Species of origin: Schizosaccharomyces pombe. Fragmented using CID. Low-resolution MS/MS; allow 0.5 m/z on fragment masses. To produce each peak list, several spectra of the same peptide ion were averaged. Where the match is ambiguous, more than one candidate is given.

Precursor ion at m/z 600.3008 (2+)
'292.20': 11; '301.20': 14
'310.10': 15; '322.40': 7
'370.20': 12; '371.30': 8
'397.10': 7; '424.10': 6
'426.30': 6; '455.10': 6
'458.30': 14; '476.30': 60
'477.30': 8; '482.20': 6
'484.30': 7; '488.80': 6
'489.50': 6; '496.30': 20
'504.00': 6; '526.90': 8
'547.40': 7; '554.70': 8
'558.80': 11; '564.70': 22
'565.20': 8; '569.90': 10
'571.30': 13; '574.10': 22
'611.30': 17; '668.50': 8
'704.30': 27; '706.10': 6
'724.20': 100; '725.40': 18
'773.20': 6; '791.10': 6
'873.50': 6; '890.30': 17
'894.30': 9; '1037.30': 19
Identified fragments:
* 310.10 = y3+
* 496.30 = y5+
* 611.30 = y6+
* 724.20 = y7+
* 894.30 = y9+
* 476.30 = b5+
* 704.30 = b7+
* 890.30 = b9+
* 1037.30 = b10+
* 292.20 = y3-H2O+
* 458.30 = b5-H2O+
* 571.30 = b6-H2O+
* 773.20 = b8-H2O+
* 477.30 = b5+ iso1
Best candidate: SAFGLLDSVFGS
Match probability: 99%
Modified residues: none
Molecular formula: C55H82N12O18
Residues the ladder does not order: S1-F3, G4-L5, S8-V9, G11-S12